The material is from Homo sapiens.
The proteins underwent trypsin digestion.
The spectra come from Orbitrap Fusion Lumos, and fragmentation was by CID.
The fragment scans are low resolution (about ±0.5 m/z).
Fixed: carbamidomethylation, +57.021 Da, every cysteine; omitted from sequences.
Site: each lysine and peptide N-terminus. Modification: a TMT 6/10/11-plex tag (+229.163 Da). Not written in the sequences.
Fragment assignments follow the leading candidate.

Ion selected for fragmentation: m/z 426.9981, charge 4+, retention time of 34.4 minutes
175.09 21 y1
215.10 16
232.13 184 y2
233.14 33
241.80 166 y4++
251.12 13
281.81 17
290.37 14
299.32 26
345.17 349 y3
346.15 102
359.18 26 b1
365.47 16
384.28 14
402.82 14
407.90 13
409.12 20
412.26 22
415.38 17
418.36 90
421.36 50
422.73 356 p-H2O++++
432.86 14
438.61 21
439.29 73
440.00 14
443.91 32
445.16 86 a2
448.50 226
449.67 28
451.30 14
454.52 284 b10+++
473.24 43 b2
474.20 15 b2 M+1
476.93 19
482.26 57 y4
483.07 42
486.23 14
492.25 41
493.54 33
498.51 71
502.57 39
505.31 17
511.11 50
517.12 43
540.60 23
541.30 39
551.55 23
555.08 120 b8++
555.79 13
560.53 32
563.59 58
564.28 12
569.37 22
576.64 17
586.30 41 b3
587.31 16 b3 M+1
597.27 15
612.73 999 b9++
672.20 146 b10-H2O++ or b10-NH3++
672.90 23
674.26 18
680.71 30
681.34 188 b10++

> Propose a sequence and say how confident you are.
ENLVRPGIDHLGR (secure)

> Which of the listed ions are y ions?
y1, y2, y3 and y4.

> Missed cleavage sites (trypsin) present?
No.

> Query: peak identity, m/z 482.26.
m/z 482.26: y4, the last 4 residues (HLGR), charge 1+.